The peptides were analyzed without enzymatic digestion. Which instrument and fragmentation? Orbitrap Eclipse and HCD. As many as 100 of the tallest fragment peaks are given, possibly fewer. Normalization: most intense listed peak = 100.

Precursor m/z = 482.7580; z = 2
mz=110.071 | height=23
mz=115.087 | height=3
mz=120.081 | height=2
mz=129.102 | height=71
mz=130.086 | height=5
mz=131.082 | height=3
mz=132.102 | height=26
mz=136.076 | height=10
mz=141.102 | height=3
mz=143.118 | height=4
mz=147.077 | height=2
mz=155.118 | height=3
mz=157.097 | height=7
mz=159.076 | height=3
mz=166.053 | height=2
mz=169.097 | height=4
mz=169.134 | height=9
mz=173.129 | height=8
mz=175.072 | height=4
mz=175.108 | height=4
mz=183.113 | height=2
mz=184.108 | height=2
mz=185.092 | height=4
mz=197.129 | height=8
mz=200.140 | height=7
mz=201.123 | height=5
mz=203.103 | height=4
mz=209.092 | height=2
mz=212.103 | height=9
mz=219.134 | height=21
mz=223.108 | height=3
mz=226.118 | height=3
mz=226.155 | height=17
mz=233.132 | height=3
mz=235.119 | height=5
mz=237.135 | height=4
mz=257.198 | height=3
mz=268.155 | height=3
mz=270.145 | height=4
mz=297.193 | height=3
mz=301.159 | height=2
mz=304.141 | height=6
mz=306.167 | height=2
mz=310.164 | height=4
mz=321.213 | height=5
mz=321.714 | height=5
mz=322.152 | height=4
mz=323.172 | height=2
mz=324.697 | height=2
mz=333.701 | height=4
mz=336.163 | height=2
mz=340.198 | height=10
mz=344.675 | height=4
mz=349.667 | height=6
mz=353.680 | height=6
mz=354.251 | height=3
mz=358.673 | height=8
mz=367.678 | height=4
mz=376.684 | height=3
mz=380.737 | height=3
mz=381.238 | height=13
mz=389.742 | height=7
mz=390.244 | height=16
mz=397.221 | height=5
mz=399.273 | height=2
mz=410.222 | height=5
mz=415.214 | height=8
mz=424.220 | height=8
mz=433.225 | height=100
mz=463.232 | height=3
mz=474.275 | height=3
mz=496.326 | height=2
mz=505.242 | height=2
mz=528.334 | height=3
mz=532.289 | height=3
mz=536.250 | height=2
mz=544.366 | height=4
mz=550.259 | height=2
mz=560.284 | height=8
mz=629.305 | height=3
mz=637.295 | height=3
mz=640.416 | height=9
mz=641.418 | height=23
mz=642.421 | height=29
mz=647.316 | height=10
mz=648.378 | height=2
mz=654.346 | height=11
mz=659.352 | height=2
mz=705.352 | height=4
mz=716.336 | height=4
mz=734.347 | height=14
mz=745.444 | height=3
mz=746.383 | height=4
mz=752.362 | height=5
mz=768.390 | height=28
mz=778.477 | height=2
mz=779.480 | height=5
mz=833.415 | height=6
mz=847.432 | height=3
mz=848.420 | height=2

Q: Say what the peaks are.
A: 132.102 y1, 136.076 immonium Y, 169.134 a2, 197.129 b2, 201.123 y2-18, 219.134 y2, 306.167 y3, 340.198 int. PNK, 397.221 int. PNKG, 424.220 y8-18^2+, 433.225 y8^2+, 463.232 int. NKGY, 560.284 int. PNKGY, 647.316 int. PNKGYS, 654.346 y6, 659.352 b6, 746.383 b7, 768.390 y7, 833.415 b8, 847.432 y8-18, 848.420 y8-17

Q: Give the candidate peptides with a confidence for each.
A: VPNKGYSSL
P(correct): 0.99

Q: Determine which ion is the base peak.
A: The m/z 433.225 peak is y8^2+, meaning the last 8 residues (PNKGYSSL), charge 2+.

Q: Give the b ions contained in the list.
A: b2, b6, b7 and b8.

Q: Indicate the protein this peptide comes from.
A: Protein FAM219A (FAM219A, Q8IW50), residues 91 to 99.

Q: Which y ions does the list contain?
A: y1, y2, y3, y6, y7 and y8.